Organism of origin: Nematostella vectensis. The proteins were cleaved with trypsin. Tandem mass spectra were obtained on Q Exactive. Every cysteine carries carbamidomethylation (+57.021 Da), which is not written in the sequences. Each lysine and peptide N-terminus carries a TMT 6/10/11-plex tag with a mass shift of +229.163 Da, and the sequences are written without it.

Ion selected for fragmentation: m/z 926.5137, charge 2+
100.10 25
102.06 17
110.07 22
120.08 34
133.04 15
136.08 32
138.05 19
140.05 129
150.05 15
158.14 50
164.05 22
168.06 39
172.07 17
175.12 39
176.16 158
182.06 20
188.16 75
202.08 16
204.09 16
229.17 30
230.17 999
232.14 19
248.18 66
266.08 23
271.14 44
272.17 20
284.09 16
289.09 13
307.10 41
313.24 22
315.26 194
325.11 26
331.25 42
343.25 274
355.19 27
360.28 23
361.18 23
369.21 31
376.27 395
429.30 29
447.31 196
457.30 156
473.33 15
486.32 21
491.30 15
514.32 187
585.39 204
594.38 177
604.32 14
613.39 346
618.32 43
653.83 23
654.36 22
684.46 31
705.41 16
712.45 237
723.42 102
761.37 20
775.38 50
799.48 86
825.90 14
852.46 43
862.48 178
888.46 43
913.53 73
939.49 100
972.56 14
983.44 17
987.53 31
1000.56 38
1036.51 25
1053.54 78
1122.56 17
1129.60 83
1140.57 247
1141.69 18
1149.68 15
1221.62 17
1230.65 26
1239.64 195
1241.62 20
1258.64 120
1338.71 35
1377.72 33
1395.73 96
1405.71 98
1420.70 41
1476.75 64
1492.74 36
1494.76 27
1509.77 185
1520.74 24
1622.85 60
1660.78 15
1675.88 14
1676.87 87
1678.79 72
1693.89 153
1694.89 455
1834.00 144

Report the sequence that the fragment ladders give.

The precursor is at m/z 926.5137, its charge is 2+, and its neutral mass is 1851.013 Da.

y ions, from the C-terminus, starting at water plus a proton (19.018):
y1 376.27: +357.25 = K(+229.16)
y2 447.31: +71.04 = A
y3 594.38: +147.07 = F
y4 723.42: +129.04 = E
y5 852.46: +129.04 = E
y6 939.49: +87.03 = S
y7 1053.54: +114.05 = N
y8 1140.57: +87.03 = S
y9 1239.64: +99.07 = V
y10 1338.71: +99.07 = V
y11 1395.73: +57.02 = G
y12 1509.77: +114.04 = N
MH+ minus the last y ion: 342.25 = L/I with the terminal +229.16

b series, N-terminal end first, starting from the mass of a proton (1.007):
b1 343.25: +342.24 = L/I with the terminal +229.16
b2 457.30: +114.05 = N
b3 514.32: +57.02 = G
b4 613.39: +99.07 = V
b5 712.45: +99.06 = V
b6 799.48: +87.03 = S
b7 913.53: +114.05 = N
b8 1000.56: +87.03 = S
b9 1129.60: +129.04 = E
b10 1258.64: +129.04 = E
b11 1405.71: +147.07 = F
b12 1476.75: +71.04 = A
Step from the final b ion to the whole peptide (MH+ - H2O): 357.26 = K(+229.16)

INGVVSNSEEFAK matches; calculated mass 1851.014 Da. The mass differences alone cannot distinguish L from I.

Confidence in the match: very strong
Explained peaks:
whole tag 230.17
y1 376.27
b4 613.39
b1 343.25
y8 1140.57
b5 712.45
a4 585.39
y2 447.31
y9 1239.64
a1 315.26
b3 514.32
y12 1509.77
y3 594.38
b2 457.30
b10 1258.64
y4 723.42
y6 939.49
b11 1405.71
y11 1395.73
b6 799.48
b9 1129.60
y7 1053.54
b7 913.53
b12 1476.75
int. NGV 271.14
y5 852.46
b8 1000.56
y12-NH3 1492.74
y10 1338.71
immonium F 120.08
y11-H2O 1377.72
a5 684.46
a2 429.30
a10 1230.65
y7-NH3 1036.51
a3 486.32
b10-NH3 1241.62
y8-H2O 1122.56
immonium E 102.06
y9-H2O 1221.62
int. NG 172.07
y4-H2O 705.41
int. SN 202.08
a8 972.56